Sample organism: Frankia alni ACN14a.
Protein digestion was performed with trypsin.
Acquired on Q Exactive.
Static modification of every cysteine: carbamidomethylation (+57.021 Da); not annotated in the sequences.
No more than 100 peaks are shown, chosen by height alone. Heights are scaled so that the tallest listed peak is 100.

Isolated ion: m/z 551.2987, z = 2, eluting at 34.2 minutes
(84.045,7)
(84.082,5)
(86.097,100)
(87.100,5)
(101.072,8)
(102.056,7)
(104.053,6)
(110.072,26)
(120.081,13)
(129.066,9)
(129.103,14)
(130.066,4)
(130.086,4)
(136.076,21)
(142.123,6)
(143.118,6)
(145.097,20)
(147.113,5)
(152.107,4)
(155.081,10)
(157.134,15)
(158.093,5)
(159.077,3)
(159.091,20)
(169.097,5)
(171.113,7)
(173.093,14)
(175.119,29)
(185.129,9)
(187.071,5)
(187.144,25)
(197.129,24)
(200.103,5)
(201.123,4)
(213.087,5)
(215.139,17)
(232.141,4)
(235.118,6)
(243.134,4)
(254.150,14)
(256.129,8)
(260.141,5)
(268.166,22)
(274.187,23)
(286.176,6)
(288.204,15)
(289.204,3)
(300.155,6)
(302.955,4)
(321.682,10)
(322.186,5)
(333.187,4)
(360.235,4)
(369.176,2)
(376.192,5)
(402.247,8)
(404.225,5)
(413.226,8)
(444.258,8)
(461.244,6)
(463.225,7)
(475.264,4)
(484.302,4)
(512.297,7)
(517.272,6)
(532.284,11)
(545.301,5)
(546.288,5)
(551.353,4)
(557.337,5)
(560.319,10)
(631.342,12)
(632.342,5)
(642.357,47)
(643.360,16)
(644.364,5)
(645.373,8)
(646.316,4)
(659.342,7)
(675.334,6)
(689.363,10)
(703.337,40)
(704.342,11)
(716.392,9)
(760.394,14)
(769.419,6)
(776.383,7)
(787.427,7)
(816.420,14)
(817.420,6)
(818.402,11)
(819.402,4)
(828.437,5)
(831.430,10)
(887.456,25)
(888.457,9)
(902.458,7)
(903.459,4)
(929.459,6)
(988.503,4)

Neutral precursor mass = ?
1100.583 Da [(m/z − 1.00728) × 2].

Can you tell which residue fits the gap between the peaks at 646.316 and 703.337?
It works out to 57.021, which fits glycine (G) (residue mass 57.021).

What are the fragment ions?
y1 at 175.119; y2 at 288.204; y3 at 402.247; y4 at 517.272; y5 at 646.316; y6 at 703.337; y7 at 816.420; y8 at 887.456; y9 at 988.503; b2 at 215.139; b3 at 286.176; y1-NH3 at 158.093; b2-H2O at 197.129; b3-H2O at 268.166; a2 at 187.144; internal LGE at 300.155; imm. E-H2O at 84.045; imm. L/I at 86.097; imm. E at 102.056; imm. L/I isotope at 87.100; y2 isotope at 289.204; y6 isotope at 704.342; y7 isotope at 817.420; y8 isotope at 888.457

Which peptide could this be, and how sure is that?
LTALGEDNLR
Certainty: 99%
Also possible: none

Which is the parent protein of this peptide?
Uridylate kinase (pyrH, Q0RBL9), residues 90 to 99.